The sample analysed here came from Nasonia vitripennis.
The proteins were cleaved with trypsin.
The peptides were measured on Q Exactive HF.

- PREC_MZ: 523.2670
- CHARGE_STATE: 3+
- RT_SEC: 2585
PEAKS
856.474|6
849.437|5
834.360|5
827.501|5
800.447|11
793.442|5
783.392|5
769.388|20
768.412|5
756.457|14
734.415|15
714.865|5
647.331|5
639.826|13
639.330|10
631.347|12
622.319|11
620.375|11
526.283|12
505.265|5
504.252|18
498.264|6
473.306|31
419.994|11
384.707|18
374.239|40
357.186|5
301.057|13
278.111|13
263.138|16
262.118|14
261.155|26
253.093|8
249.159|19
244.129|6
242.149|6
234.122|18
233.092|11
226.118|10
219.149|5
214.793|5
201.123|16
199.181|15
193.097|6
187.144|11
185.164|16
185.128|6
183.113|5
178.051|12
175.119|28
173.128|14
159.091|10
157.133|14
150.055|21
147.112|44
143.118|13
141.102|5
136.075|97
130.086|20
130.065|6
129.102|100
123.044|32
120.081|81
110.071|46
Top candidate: KNNFNTDNFVLNK
Est. probability: 0.99
PTMs: none
Monoisotopic mass: 1566.7791 Da
Precursor error: +0.1 ppm
Backbone bonds with an ion: 9 of 12
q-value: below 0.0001
Protein: Putative alpha-L-fucosidase (100121222, A0A7M7LJH5)
Residues: 210-222
Organism: Nasonia vitripennis
Observed mass: 1566.779 Da
Stretches of unproven order: K1-N3, N5-T6
Fragment assignments: y1-H2O = 129.10, immonium F = 120.08, y1 = 147.11, y3 = 374.24, y4 = 473.31, y2 = 261.16, y1-NH3 = 130.09, b4 = 504.25, y6 = 734.42, y5 = 620.38, b2-NH3 = 226.12, y2-NH3 = 244.13, y7 = 849.44, b3 = 357.19, b7 = 834.36